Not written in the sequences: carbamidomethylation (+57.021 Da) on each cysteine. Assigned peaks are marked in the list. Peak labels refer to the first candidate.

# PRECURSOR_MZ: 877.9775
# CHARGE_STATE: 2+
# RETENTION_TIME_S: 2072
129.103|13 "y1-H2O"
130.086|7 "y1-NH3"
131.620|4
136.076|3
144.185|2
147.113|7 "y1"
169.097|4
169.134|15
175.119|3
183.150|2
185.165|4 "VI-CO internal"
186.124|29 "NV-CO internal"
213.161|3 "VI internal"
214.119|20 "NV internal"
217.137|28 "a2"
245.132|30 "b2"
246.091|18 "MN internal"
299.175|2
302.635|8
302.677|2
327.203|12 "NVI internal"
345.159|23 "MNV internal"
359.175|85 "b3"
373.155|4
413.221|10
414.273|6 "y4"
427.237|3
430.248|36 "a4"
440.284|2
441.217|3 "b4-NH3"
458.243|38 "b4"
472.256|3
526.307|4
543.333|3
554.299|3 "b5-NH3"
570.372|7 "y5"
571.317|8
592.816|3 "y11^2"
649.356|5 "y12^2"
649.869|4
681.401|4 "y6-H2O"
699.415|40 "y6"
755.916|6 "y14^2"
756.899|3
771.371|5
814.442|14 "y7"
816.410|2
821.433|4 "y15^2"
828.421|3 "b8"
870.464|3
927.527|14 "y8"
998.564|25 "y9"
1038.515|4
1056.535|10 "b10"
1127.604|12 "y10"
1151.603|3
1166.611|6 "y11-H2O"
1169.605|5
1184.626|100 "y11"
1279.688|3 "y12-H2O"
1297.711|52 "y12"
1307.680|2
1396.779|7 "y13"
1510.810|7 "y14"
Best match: IMNVIGEAIDERGPIK - firm
PTMs: none; Precursor mass error: +0.5 ppm; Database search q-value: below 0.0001; Organism: Echinococcus multilocularis; Order not shown by the fragments: G13-I15

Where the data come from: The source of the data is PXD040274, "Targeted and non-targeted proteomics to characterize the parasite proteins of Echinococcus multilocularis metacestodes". Sample origin: Echinococcus multilocularis. Conditions of this sample: material: metacestode vesicle tissue; method: nanoLC C18, Q Exactive, data-dependent label-free. The digesting enzyme was trypsin. Ion dissociation was performed by HCD.